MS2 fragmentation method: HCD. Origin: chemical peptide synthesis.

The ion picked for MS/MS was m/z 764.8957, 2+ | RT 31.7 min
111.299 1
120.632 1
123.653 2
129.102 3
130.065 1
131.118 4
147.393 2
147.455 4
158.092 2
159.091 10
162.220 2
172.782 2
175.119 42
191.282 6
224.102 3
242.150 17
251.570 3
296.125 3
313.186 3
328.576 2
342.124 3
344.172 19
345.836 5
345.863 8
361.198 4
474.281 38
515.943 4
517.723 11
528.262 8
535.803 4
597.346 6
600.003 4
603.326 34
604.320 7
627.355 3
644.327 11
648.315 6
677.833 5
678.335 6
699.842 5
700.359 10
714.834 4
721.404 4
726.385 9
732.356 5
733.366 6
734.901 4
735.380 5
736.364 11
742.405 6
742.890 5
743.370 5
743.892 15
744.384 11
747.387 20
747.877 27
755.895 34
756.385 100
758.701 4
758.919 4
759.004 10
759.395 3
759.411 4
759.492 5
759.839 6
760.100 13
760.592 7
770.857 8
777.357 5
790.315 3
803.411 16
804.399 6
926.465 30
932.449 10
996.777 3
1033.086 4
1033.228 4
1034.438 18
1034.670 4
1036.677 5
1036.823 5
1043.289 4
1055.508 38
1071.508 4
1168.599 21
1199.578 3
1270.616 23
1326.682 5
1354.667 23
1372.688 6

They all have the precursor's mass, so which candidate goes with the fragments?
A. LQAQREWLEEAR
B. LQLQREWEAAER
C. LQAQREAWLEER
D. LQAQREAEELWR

D.

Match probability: 99%
Explained peaks: y1-NH3 = 158.092; W immonium = 159.091; y1 = 175.119; b2 = 242.150; b3 = 313.186; y2-NH3 = 344.172; y2 = 361.198; y3 = 474.281; b9^2+ = 528.262; b5 = 597.346; y4 = 603.326; y10^2+ = 644.327; b11^2+ = 677.833; b11^2+ M+1 = 678.335; y11-NH3^2+ = 699.842; b6 = 726.385; y5 = 732.356; precursor-H2O^2+ = 755.895; precursor-NH3^2+ = 756.385; y6 = 803.411; b8 = 926.465; y7 = 932.449; b9 = 1055.508; y8-NH3 = 1071.508; b10 = 1168.599; y9-NH3 = 1199.578; y10-NH3 = 1270.616; a11 = 1326.682; b11 = 1354.667